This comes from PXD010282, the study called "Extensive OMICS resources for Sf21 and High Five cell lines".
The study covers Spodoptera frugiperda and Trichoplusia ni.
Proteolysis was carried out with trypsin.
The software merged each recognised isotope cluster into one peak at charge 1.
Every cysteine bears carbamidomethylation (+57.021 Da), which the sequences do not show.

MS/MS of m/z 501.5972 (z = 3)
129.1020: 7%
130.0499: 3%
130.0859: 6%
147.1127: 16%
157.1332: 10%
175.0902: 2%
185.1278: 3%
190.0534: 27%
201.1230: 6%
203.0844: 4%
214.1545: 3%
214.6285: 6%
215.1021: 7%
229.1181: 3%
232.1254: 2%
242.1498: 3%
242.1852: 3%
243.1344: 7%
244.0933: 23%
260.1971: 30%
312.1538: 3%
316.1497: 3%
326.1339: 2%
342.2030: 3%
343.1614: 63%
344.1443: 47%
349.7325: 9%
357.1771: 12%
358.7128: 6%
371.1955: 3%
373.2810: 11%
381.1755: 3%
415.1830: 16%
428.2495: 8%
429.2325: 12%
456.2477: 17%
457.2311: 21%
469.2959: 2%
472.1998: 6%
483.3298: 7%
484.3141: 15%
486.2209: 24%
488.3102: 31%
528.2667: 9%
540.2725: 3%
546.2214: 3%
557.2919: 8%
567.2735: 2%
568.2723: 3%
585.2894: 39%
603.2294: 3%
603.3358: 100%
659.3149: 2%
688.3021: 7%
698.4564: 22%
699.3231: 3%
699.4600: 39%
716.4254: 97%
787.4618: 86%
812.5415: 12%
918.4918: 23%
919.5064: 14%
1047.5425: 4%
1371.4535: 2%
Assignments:
147.1127 y1
260.1971 y2
373.2810 y3
488.3102 y4
603.3358 y5
716.4254 y6
358.7128 y6++
787.4618 y7
918.4918 y8
1047.5425 y9
215.1021 b2
343.1614 b3
456.2477 b4
585.2894 b5
129.1020 y1-H2O
130.0859 y1-NH3
242.1852 y2-H2O
326.1339 b3-NH3
567.2735 b5-H2O
428.2495 a4
557.2919 a5
157.1332 int AL-CO
175.0902 int MA-CO
185.1278 int AL
201.1230 int LD-CO
203.0844 int MA
214.1545 int QI-CO
229.1181 int LD
242.1498 int QI
243.1344 int IE
244.0933 int DQ
342.2030 int DII
344.1443 int LDD
357.1771 int DQI
371.1955 int QIE
415.1830 int ALDD
457.2311 int LDDI
486.2209 int DQIE
Top hit: VDQIEMALDDIIK, 99%
Modifications: none | Elemental formula: C65H111N15O23S | Monoisotopic mass: 1501.7698 Da | Backbone bonds with an ion: 11 of 12 | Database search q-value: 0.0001 | Stretches of unproven order: V1-D2